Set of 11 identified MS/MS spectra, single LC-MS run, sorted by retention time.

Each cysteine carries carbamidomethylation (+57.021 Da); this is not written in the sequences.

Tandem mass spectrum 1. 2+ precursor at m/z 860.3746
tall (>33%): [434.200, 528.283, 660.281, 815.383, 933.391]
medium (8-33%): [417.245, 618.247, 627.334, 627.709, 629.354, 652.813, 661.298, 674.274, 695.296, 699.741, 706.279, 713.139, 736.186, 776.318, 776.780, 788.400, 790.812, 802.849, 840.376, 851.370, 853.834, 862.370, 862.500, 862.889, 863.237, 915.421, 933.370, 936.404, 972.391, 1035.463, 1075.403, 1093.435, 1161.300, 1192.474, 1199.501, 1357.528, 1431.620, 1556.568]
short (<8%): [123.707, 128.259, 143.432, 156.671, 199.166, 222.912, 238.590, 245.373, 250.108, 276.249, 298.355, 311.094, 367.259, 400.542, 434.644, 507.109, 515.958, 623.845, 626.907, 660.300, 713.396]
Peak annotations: 434.200 = y4 | 528.283 = b5 | 627.334 = b6 | 660.300 = y6 | 851.370 = precursor-H2O 2+ | 933.391 = y9 | 1075.403 = y10-H2O | 1093.435 = y10 | 1192.474 = y11
Interpretation: VTQAQVCGTDPESGDR, probability 90%
Precursor error: -10.7 ppm | Bond coverage: 5 of 15 | Protein match: Syntaphilin (SNPH, O15079)

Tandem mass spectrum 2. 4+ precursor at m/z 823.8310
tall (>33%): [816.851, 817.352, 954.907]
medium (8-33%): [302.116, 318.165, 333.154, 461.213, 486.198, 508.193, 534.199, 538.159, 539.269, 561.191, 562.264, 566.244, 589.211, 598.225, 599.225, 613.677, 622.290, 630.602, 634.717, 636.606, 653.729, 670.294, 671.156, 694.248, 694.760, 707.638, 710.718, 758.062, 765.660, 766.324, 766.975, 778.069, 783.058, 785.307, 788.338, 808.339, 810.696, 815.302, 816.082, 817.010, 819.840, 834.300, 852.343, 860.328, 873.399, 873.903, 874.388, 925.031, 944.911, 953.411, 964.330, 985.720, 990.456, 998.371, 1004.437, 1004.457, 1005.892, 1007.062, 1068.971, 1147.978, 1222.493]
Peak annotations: 333.154 = b3 | 461.213 = b4 | 538.159 = int(TCEM[Oxidation]) | 562.264 = b5 | 765.660 = y18 3+ | 788.338 = y12 2+ | 808.339 = y13-NH3 2+ | 816.851 = y13 2+ | 834.300 = b7-NH3 | 873.399 = y14 2+ | 873.903 = y14 2+ M+1 | 944.911 = y15-NH3 2+ | 953.411 = y15 2+ | 998.371 = b8 | 1147.978 = y18 2+
Interpretation: FQGQTCEM[Oxidation]CQTCLGVCAEHKECVQCR, probability 90%
Precursor error: -5.1 ppm | Bond coverage: 8 of 25 | Protein match: Integrin beta-1 (ITGB1, P05556)

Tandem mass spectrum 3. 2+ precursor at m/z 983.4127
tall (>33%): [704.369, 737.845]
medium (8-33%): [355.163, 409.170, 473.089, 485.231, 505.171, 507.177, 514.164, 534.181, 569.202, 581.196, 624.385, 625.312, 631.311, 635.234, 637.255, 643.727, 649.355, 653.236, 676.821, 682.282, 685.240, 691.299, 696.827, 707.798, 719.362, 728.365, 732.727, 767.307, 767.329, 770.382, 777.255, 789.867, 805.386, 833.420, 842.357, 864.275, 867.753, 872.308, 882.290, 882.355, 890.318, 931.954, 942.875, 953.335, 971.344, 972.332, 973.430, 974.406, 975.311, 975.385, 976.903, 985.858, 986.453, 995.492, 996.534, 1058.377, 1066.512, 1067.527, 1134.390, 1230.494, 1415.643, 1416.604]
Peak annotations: 409.170 = int(GSYT) | 534.181 = b5-H2O | 635.234 = b6-H2O | 653.236 = b6 | 704.369 = y7 | 882.290 = b8-H2O | 953.335 = b9-H2O | 971.344 = b9 | 974.406 = precursor-H2O 2+ | 995.492 = y9 | 1066.512 = y10 | 1134.390 = b10
Interpretation: DEGSYTCSAYQGSQAVSR, probability 90%
Precursor error: -3.1 ppm | Bond coverage: 5 of 17 | Protein match: Papilin (PAPLN, O95428)

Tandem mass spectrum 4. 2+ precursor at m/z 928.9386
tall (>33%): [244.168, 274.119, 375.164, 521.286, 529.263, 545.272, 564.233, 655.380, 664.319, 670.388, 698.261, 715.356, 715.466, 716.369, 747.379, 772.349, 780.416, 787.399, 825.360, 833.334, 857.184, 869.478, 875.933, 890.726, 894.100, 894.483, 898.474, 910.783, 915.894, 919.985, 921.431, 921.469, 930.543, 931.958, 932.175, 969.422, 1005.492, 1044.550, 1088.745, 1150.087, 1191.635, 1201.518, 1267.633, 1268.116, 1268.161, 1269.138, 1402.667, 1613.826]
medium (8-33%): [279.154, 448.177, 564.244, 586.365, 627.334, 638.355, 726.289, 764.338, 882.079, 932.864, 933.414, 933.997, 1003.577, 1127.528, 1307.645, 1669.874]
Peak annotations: 274.119 = b2 | 545.272 = b5 | 698.261 = y5-H2O | 787.399 = b7 | 969.422 = y7 | 1044.550 = b9 | 1402.667 = b12-NH3
Interpretation: CIGITIETRPDYCMK, probability 90%
Precursor error: -0.2 ppm | Bond coverage: 5 of 14 | Protein match: Elongator complex protein 3 (ELP3, Q9H9T3)

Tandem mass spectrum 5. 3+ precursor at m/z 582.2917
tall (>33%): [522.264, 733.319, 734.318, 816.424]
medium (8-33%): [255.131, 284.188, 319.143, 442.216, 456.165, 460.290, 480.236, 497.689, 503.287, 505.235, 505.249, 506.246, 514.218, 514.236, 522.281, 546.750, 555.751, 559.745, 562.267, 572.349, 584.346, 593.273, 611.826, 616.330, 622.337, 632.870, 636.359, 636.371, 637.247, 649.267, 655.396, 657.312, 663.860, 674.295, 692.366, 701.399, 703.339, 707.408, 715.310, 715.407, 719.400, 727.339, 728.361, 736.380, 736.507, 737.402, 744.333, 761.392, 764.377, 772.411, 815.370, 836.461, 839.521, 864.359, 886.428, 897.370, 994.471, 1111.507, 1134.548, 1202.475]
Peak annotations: 505.235 = b9 2+ | 522.264 = y4 | 546.750 = b10-H2O 2+ | 555.751 = b10 2+ | 715.310 = b7-H2O | 733.319 = b7
Interpretation: KMEDASAYLTLPSYR, probability 90%
Precursor error: +1.8 ppm | Bond coverage: 4 of 14 | Protein match: Dedicator of cytokinesis protein 2 (DOCK2, Q92608)

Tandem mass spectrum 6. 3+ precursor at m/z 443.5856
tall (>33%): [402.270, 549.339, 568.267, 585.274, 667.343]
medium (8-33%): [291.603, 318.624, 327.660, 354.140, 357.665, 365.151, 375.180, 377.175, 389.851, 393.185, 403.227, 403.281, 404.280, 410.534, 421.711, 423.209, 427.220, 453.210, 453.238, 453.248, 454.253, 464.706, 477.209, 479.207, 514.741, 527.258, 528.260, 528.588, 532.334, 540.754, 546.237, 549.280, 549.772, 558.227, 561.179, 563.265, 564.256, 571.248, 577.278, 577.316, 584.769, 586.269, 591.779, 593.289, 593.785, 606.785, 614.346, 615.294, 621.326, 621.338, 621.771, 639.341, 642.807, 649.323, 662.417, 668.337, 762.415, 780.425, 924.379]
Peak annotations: 354.140 = int(HTD) | 402.270 = y4 | 453.210 = int(HTDV) | 453.248 = b4 | 549.339 = y5 | 568.267 = b5 | 639.341 = a6 | 649.323 = b6-H2O | 662.417 = y6 | 667.343 = b6 | 762.415 = b7-H2O | 780.425 = b7
Interpretation: TIHTDVLFGVVK, probability 90%
Precursor error: -11.3 ppm | Bond coverage: 5 of 11 | Protein match: ATP-dependent RNA helicase DHX33 (DHX33, Q9H6R0)

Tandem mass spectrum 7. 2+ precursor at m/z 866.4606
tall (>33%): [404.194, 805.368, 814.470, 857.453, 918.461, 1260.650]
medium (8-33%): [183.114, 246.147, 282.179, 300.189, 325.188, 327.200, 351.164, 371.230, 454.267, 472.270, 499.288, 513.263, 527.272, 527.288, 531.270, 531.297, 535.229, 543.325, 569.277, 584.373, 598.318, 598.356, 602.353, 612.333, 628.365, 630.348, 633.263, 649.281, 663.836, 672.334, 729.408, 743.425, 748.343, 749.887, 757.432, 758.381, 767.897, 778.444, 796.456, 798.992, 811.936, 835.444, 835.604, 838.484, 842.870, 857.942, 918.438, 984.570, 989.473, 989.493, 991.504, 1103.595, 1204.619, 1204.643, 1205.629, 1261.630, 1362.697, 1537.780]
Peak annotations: 282.179 = b3-H2O | 300.189 = b3 | 371.230 = b4 | 404.194 = y3 | 454.267 = b5-H2O | 472.270 = b5 | 535.229 = y4 | 602.353 = a7 | 612.333 = b7-H2O | 630.348 = b7 | 649.281 = y5 | 672.334 = y13-H2O 2+ | 743.425 = b8 | 748.343 = y6 | 758.381 = y15-H2O 2+ | 796.456 = b9-H2O | 805.368 = y7 | 814.470 = b9 | 857.453 = precursor-H2O 2+ | 857.942 = precursor-NH3 2+ | 918.461 = y8 | 984.570 = b11 | 989.493 = y9 | 1260.650 = y12
Interpretation: VVTATGTLALGVNMPCK, probability 99%
Precursor error: +0.4 ppm | Bond coverage: 11 of 16 | Protein match: Probable ATP-dependent RNA helicase DDX60 (DDX60, Q8IY21)

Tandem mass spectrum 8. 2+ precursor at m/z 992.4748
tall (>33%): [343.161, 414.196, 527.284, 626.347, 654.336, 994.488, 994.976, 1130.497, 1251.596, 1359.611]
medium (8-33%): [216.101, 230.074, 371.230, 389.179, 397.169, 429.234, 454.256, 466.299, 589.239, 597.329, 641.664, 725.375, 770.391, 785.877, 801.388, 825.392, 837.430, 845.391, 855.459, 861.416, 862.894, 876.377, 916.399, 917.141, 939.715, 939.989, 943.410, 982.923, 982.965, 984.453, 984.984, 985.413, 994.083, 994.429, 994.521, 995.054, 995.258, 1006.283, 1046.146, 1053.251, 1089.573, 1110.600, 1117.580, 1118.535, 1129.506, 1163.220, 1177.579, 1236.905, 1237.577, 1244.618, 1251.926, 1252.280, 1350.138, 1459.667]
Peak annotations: 230.074 = b2 | 343.161 = b3 | 397.169 = b4-NH3 | 414.196 = b4 | 527.284 = b5 | 597.329 = y5 | 626.347 = b6 | 654.336 = y6 | 785.877 = y13 2+ | 837.430 = b8-H2O | 855.459 = b8 | 943.410 = y8 | 1129.506 = y9
Interpretation: DNLAIVTQWCEGSSLYK, probability 99%
Precursor error: -2.9 ppm | Bond coverage: 9 of 16 | Protein match: RAF proto-oncogene serine/threonine-protein kinase (RAF1, P04049)

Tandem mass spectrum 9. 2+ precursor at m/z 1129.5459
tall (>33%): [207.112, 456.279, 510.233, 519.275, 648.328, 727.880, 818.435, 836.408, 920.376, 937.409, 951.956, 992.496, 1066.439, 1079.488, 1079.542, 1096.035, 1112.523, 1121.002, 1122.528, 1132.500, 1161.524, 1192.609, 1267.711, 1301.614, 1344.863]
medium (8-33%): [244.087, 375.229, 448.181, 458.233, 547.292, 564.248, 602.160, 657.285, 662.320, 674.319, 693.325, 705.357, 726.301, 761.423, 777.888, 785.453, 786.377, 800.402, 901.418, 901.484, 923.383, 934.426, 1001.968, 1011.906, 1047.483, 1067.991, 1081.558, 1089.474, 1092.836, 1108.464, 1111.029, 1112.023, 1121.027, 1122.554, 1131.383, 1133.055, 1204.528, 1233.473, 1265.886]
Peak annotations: 375.229 = y3 | 458.233 = b4 | 648.328 = y6 | 674.319 = b6-H2O | 761.423 = y7 | 818.435 = y8 | 920.376 = b8-NH3 | 937.409 = b8 | 992.496 = y10 | 1066.439 = b9 | 1079.542 = y11 | 1121.027 = precursor-NH3 2+ | 1161.524 = b10-H2O | 1192.609 = y12
Interpretation: QDLTSFNMELSSSGISADLSR, probability 90%
Precursor error: +10.6 ppm | Bond coverage: 9 of 20 | Protein match: Integrin alpha-L (ITGAL, P20701)

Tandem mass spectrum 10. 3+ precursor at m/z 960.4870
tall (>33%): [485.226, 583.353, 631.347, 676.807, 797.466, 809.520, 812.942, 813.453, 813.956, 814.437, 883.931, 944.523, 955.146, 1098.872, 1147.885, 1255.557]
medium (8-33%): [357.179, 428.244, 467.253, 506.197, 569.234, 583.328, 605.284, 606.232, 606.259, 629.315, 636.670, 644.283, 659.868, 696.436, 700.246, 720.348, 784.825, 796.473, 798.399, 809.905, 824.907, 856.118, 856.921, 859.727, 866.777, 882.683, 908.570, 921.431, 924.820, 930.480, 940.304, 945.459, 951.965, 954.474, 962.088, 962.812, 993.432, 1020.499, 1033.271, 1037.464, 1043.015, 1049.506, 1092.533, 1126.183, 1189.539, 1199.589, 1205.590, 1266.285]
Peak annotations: 428.244 = b4 | 583.353 = y5 | 676.807 = b12 2+ | 696.436 = y6 | 809.520 = y7 | 812.942 = y14 2+ | 954.474 = precursor-H2O 3+ | 1255.557 = b11
Interpretation: VLTNMTHEDDVPINCTMVLLHIVSK, probability 90%
Precursor error: +0.0 ppm | Bond coverage: 6 of 24 | Protein match: Dedicator of cytokinesis protein 11 (DOCK11, Q5JSL3)

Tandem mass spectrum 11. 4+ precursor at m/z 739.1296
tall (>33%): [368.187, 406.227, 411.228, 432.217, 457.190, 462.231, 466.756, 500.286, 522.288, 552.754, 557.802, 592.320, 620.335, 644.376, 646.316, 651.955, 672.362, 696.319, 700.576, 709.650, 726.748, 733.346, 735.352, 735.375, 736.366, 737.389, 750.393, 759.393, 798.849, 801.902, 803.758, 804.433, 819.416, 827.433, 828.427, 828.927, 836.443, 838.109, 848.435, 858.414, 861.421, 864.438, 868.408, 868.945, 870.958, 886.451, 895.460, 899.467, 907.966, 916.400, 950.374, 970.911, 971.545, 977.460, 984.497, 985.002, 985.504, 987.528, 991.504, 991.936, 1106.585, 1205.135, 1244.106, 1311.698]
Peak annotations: 368.187 = b6 2+ | 462.231 = y3 | 672.362 = y5 | 735.375 = b6 | 759.393 = y6 | 801.902 = y13-H2O 2+ | 819.416 = b14-NH3 2+ | 864.438 = b7 | 985.002 = b16 2+ | 985.504 = y8
Interpretation: HLNQIEEQILDHLAWKPESPLWEK, probability 90%
Precursor error: -8.2 ppm | Bond coverage: 6 of 23 | Protein match: Retinoblastoma-like protein 2 (RBL2, Q08999)

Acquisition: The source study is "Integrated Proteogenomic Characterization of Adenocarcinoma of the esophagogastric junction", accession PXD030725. Sample organism: Homo sapiens. Sample details: material: esophagogastric junction tissue. Proteins were subjected to digestion with trypsin. Which instrument? autoflex.